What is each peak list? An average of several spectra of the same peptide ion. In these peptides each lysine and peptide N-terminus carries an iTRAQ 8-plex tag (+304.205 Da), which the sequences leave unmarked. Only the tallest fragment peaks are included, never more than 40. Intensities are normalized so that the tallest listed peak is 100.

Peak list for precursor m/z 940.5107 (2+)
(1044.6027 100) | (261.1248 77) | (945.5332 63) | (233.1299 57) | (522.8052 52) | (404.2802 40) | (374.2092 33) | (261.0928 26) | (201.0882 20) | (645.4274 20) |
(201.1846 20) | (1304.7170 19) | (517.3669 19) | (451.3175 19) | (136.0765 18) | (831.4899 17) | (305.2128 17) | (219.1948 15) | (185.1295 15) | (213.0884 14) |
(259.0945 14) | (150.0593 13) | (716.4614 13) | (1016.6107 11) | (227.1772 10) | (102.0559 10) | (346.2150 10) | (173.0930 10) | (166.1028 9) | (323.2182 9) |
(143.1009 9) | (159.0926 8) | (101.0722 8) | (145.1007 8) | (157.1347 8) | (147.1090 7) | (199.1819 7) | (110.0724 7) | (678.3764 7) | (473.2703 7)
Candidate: VLQADNVPYILAEM 99%
Modified residues: only the fixed ones; Chemical formula: C78[13C]7H138N19[15N]O25S; Explained intensity: 76%; From protein: Glutaminase 1 (glsA1, P77454); Species: Escherichia coli
Assigned peaks:
b7	1044.6027
int(PY)	261.1248
b6	945.5332
int(PY-CO)	233.1299
b1	404.2802
int(PYI)	374.2092
y2-H2O	261.0928
int(AE)	201.0882
b3	645.4274
b9	1304.7170
b2	517.3669
imm(Y)	136.0765
b5	831.4899
tag ion	305.2128
int(LA)	185.1295
y1	150.0593
b4	716.4614
a7	1016.6107
int(IL)	227.1772
imm(E)	102.0559
int(AE-CO)	173.0930
imm(Q)	101.0722
int(LA-CO)	157.1347
int(IL-CO)	199.1819
int(VPYI)	473.2703

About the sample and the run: Organism(s): Escherichia coli. Method used for fragmentation: HCD.